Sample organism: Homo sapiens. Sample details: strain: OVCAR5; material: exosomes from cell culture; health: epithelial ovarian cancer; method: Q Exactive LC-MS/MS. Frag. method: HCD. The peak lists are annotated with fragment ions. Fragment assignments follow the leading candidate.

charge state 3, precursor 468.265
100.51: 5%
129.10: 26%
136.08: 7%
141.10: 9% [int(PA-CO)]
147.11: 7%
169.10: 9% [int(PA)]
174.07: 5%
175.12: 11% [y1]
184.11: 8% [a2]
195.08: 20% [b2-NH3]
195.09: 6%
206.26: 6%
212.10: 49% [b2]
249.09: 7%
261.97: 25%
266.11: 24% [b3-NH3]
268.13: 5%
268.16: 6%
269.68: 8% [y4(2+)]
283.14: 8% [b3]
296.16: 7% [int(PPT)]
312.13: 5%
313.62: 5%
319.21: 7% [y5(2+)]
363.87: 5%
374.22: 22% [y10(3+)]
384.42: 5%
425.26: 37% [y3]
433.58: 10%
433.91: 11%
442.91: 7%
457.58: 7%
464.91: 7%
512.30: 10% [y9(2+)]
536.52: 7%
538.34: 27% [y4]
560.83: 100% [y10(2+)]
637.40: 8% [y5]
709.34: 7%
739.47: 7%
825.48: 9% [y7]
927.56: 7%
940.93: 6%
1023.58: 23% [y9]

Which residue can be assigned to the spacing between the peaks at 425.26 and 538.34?
gap=113.08; residue=leucine or isoleucine (L/I); residue mass=113.08

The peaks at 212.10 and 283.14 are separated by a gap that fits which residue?
The peaks are 71.04 apart, matching alanine (A) with residue mass 71.04.

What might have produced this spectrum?
* NPAPPTSTVIHIR (99%)